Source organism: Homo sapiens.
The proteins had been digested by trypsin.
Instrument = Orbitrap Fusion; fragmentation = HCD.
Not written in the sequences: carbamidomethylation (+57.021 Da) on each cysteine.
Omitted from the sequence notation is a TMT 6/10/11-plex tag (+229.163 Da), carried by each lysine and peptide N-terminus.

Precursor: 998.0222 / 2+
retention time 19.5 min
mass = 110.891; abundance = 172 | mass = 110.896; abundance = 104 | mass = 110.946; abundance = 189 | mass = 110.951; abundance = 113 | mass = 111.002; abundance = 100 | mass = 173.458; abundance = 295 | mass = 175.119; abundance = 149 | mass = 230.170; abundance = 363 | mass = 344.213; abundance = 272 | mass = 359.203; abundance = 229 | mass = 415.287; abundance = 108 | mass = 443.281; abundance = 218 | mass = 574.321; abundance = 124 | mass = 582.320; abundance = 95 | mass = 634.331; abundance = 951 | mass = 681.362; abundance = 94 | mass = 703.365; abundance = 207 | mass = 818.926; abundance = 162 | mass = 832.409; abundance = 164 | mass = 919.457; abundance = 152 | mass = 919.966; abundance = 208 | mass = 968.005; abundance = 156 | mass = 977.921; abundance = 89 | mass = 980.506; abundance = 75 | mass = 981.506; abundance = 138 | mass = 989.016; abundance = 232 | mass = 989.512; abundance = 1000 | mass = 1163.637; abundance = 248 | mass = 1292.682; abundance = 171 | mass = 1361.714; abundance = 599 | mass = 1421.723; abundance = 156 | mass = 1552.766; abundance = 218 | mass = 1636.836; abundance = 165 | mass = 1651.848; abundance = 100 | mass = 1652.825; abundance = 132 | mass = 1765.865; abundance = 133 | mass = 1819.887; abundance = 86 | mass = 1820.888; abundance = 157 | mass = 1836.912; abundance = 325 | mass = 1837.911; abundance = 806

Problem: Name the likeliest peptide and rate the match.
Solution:
1. NVMEEGKDFQPSR, probability 99%

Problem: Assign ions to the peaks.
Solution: 175.119 y1+, 359.203 y3+, 634.331 y5+, 1163.637 y8+, 582.320 y8++, 1292.682 y9+, 1421.723 y10+, 1552.766 y11+, 1651.848 y12+, 344.213 b1+, 443.281 b2+, 574.321 b3+, 703.365 b4+, 832.409 b5+, 1361.714 b8+, 681.362 b8++, 1636.836 b10+, 818.926 b10++, 415.287 a2+, 989.016 parent-H2O++, 989.512 parent-NH3++, 230.170 whole tag

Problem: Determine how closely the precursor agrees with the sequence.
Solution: With a calculated m/z of 998.0221, the error comes to +0.1 ppm.

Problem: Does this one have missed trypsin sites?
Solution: 1 in total, after K7.

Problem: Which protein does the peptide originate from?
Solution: Coatomer subunit beta' (COPB2, P35606), residues 834 to 846.